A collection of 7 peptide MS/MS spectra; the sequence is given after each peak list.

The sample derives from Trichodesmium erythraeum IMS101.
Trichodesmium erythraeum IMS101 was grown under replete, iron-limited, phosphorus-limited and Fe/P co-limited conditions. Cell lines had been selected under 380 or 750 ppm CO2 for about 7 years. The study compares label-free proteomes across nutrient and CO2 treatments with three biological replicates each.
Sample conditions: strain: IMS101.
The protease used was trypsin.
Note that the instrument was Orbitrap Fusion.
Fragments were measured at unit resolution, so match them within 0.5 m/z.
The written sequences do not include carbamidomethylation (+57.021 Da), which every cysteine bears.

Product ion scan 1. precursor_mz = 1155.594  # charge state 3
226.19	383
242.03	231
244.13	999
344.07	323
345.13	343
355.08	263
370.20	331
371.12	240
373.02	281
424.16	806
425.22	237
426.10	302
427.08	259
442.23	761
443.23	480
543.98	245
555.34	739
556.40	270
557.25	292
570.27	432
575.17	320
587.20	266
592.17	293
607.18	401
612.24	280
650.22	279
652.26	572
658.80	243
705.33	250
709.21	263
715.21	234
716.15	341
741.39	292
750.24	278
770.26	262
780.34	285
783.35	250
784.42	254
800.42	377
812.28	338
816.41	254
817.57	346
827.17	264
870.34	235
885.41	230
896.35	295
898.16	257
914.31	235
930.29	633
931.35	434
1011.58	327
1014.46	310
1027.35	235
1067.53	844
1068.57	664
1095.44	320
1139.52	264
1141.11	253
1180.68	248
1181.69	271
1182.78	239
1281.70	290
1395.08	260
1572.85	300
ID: VDEQDQTNPLASLQVAALCETLGNLLDLPTPK at M+1
Match probability: 85%
Other possibilities: -
Protein match: Putative sensor protein (Tery_4298, Q10WT1) | Protein's organism: Trichodesmium erythraeum | Precursor neutral mass: 3463.760 Da (M+1 peak) | Residues the ladder does not order: V1-E3, Q4-D5, L10-Q14, V15-E20, G23-N24, L26-D27, P31-K32
Labelled peaks: y2+ = 244.13; y3+ = 345.13; y4+ = 442.23; y5+ = 555.34; y7+ = 783.35; y8+ = 896.35; y10+ = 1067.53; y11+ = 1180.68; y12+ = 1281.70; b3+ = 344.07; b5+ = 587.20; b6+ = 715.21; b7+ = 816.41; b8+ = 930.29; b9+ = 1027.35; b14++ = 770.26; y2-H2O+ = 226.19; y5+ 13C = 556.40; b8+ 13C = 931.35; y10+ 13C = 1068.57

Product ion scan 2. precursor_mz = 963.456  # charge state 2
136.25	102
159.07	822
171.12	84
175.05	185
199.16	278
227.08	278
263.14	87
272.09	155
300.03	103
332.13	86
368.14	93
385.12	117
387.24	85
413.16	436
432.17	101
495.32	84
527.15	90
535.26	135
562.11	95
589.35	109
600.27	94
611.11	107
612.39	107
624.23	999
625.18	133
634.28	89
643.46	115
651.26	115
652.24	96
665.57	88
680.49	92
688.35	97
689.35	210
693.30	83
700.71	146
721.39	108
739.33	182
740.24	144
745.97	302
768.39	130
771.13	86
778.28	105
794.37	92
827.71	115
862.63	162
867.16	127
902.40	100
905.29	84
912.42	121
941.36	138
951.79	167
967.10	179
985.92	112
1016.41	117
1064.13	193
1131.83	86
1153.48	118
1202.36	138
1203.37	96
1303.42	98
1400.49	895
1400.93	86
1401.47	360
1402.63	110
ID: LIWIPTGENYN(deam)GYNDR
Match probability: 95%
Other possibilities: -
Protein match: Uncharacterized protein (Tery_3104, Q10ZT7) | Protein's organism: Trichodesmium erythraeum | Precursor neutral mass: 1924.897 Da | Residues the ladder does not order: G7-E8, G12-D15
Labelled peaks: y1+ = 175.05; y5+ = 624.23; y6+ = 739.33; y7+ = 902.40; y8+ = 1016.41; y10+ = 1202.36; y11+ = 1303.42; y12+ = 1400.49; y12++ = 700.71; b2+ = 227.08; b3+ = 413.16; y2-H2O+ = 272.09; a2+ = 199.16; a3+ = 385.12; immonium W = 159.07; y5+ 13C = 625.18; y10+ 13C = 1203.37

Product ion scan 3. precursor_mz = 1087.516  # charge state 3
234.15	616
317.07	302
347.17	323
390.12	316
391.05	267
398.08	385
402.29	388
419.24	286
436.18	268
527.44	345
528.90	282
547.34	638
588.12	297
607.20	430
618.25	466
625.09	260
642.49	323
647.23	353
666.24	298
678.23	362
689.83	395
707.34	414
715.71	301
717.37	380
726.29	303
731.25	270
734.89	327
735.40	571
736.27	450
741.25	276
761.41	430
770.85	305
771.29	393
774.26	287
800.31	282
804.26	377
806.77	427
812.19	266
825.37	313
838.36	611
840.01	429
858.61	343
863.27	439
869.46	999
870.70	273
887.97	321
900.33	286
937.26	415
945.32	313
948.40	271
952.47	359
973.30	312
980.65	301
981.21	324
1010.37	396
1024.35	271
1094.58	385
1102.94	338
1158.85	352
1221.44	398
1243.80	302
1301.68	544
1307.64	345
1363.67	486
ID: NTPDSGYSKPEYCGVGAIGSGGM(ox)LQVAEALSK at M+1
Match probability: 90%
Other possibilities: -
Protein match: Monooxygenase, FAD-binding (Tery_3678, Q10YD5) | Protein's organism: Trichodesmium erythraeum | Precursor neutral mass: 3259.526 Da (M+1 peak) | Residues the ladder does not order: N1-Y7, S8-G16, A17-I18, G19-Q25, E28-A29, S31-K32
Labelled peaks: y2+ = 234.15; y3+ = 347.17; y5+ = 547.34; y6+ = 618.25; y7+ = 717.37; y14+ = 1363.67; y16++ = 774.26; b7+ = 735.40; b13-H2O++ = 741.25

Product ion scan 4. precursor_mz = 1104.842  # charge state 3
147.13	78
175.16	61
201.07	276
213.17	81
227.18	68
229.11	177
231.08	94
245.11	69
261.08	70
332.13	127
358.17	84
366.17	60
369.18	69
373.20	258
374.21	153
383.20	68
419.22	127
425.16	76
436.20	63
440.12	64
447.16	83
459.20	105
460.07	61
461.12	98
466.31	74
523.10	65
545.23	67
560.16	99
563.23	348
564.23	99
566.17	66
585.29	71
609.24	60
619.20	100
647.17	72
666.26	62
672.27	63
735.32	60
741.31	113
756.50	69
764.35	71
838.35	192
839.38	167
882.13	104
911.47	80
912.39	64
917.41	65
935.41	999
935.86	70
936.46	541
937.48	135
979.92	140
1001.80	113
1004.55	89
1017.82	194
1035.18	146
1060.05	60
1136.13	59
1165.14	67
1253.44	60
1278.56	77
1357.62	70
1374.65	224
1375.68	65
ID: DLETESQDM(ox)QCLFDAILDHVPPPVGDPEK at M+1
Match probability: 90%
Other possibilities: -
Protein match: Large ribosomal subunit assembly factor BipA (bipA, Q10WE5) | Protein's organism: Trichodesmium erythraeum | Precursor neutral mass: 3311.504 Da (M+1 peak) | Residues the ladder does not order: D1-L2, E5-Q10, L12-V20, P23-V24, G25-D26, P27-E28
Labelled peaks: y1+ = 147.13; y3+ = 373.20; y5+ = 545.23; y7+ = 741.31; y8+ = 838.35; y9+ = 935.41; y18++ = 979.92; y19++ = 1060.05; b2+ = 229.11; b3+ = 358.17; b4+ = 459.20; y9-H2O+ = 917.41; b17-H2O++ = 1004.55; a2+ = 201.07; a5+ = 560.16

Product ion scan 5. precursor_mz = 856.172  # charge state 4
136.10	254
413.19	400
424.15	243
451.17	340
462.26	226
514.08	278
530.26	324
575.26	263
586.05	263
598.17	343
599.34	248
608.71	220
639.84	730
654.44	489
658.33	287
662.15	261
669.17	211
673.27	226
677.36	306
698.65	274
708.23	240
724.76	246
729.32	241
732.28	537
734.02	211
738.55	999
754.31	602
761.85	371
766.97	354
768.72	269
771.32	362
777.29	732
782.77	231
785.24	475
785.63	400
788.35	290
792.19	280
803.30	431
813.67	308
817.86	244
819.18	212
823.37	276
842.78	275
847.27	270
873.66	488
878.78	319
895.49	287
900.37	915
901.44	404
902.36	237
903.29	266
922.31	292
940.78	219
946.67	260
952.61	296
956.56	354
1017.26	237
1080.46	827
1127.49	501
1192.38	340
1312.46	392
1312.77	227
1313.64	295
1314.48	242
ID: EKNLPHQVISEGMGYSQPLPNSNPASDINQR at M+1
Match probability: 90%
Other possibilities: -
Protein match: OmpA/MotB (Tery_3734, Q10Y84) | Protein's organism: Trichodesmium erythraeum | Precursor neutral mass: 3420.659 Da (M+1 peak) | Residues the ladder does not order: E1-N3, L4-Q7, V8-Y15, S16-Q17, P18-L19, P20-N23, S26-D27, I28-R31
Labelled peaks: y4+ = 530.26; y6+ = 732.28; y7+ = 803.30; y8+ = 900.37; y12+ = 1312.46; y14++ = 761.85; y28+++ = 1017.26; b7+ = 847.27; b7++ = 424.15; b15++ = 842.78; b24+++ = 873.66; immonium Y = 136.10; y8+ 13C = 901.44

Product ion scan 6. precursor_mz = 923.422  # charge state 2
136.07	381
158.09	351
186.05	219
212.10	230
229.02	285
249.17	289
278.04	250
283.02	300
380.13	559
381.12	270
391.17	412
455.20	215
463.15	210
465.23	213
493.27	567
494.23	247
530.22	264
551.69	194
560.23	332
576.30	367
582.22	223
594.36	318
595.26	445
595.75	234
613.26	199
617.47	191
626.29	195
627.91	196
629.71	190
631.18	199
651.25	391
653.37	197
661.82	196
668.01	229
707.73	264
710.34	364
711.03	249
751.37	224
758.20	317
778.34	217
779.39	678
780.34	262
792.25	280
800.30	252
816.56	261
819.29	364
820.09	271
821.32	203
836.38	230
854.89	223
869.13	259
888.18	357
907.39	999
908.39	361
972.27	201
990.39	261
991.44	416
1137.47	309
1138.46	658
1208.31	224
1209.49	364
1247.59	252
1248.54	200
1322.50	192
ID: ANHGITGQGATEANNYID
Match probability: 99%
Other possibilities: -
Protein match: Phycocyanin, alpha subunit (Tery_5048, Q10UW8) | Protein's organism: Trichodesmium erythraeum | Precursor neutral mass: 1844.829 Da | Residues the ladder does not order: H3-G4, T11-E12, A13-N14, N15-Y16, I17-D18
Labelled peaks: y17++ = 888.18; b2+ = 186.05; b4+ = 380.13; b5+ = 493.27; b6+ = 594.36; b7+ = 651.25; b8+ = 779.39; b9+ = 836.38; b10+ = 907.39; b12+ = 1137.47; b14+ = 1322.50; b14++ = 661.82; b16++ = 800.30; y2-H2O+ = 229.02; b6-H2O+ = 576.30; b11-H2O+ = 990.39; b11-NH3+ = 991.44; a2+ = 158.09; a5+ = 465.23; a8+ = 751.37; immonium Y = 136.07; b5+ 13C = 494.23; b8+ 13C = 780.34; b10+ 13C = 908.39

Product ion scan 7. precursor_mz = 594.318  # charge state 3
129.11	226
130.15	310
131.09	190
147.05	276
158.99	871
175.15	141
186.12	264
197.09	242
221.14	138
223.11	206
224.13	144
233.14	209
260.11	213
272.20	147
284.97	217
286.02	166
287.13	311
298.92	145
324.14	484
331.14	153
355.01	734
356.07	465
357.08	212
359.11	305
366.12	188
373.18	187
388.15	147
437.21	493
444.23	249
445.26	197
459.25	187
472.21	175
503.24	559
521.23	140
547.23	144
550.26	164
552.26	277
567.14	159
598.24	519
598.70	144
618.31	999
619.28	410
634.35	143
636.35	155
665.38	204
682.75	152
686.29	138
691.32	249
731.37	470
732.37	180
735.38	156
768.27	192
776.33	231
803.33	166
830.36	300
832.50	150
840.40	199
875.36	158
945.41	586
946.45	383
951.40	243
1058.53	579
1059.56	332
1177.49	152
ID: TGQIWHIDVIN(deam)GWIK
Match probability: 99%
Other possibilities: -
Protein match: Phytanoyl-CoA dioxygenase (Tery_3102, Q10ZT9) | Protein's organism: Trichodesmium erythraeum | Precursor neutral mass: 1779.932 Da | Residues the ladder does not order: G2-Q3, G12-W13
Labelled peaks: y1+ = 147.05; y2+ = 260.11; y4+ = 503.24; y5+ = 618.31; y6+ = 731.37; y6++ = 366.12; y7+ = 830.36; y8+ = 945.41; y9+ = 1058.53; y10++ = 598.24; y11++ = 691.32; y14++ = 840.40; b3+ = 287.13; b8+ = 951.40; y1-H2O+ = 129.11; y5+ 13C = 619.28; y6+ 13C = 732.37; y8+ 13C = 946.45; y9+ 13C = 1059.56